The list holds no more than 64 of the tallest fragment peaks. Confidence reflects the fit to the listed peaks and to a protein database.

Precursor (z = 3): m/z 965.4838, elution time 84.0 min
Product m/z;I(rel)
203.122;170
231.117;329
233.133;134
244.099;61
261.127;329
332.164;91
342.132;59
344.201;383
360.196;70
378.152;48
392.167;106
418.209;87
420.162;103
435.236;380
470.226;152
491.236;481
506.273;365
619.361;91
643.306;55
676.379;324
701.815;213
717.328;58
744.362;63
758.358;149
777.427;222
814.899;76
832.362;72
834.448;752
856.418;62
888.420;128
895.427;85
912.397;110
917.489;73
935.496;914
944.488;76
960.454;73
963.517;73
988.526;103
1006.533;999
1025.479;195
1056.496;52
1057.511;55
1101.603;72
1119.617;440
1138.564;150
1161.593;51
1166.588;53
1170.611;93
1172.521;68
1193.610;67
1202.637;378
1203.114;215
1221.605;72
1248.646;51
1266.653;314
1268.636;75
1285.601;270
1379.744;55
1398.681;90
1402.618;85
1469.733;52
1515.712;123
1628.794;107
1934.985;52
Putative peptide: VMLM[+15.9949]PEDKPETDLIM[+15.9949]IATGTGIAPYR
Estimated confidence: 99%
Modifications: oxidation on M4 and oxidation on M15; Monoisotopic mass: 2893.4275 Da; Mass error: +0.7 ppm; Cleavages seen: 19 of 25; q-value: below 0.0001; Taxon: Ectocarpus siliculosus; Order taken from the database: V1-M2, P5-E6, E10-D12, P24-R26
Labelled peaks: y3 (435.24) | y4 (506.27) | y5 (619.36) | y6 (676.38) | y7 (777.43) | y8 (834.45) | y9 (935.50) | y10 (1006.53) | y11 (1119.62) | y12 (1266.65) | y13 (1379.74) | y18 (1934.99) | b2 (231.12) | b3 (344.20) | b4 (491.24) | b6 (717.33) | b7 (832.36) | b8 (960.45) | b9 (1057.51) | b12 (1402.62) | b12++ (701.82) | b13 (1515.71) | b13++ (758.36) | b14 (1628.79) | b14++ (814.90) | b15++ (888.42) | y3-NH3 (418.21) | y9-H2O (917.49) | y10-H2O (988.53) | y11-H2O (1101.60) | y12-H2O (1248.65) | y22-H2O++ (1193.61) | b23-H2O++ (1221.61) | a2 (203.12) | internal-LM[+15.9949]-CO (233.13) | internal-LM[+15.9949] (261.13) | internal-M[+15.9949]IA (332.16) | internal-PED (342.13) | internal-MLM[+15.9949] (392.17) | internal-PEDK (470.23)

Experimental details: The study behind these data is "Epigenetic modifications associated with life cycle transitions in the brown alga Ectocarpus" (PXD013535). The analysed material came from Ectocarpus siliculosus. Recorded for this sample: strain: Ec32; material: histones from isolated nuclei; extract: acid-extracted histones, SDS-PAGE gel band, protease digest. The protease here was trypsin. The peptide ions were fragmented by HCD; the mass spectrometer was Q Exactive HF-X.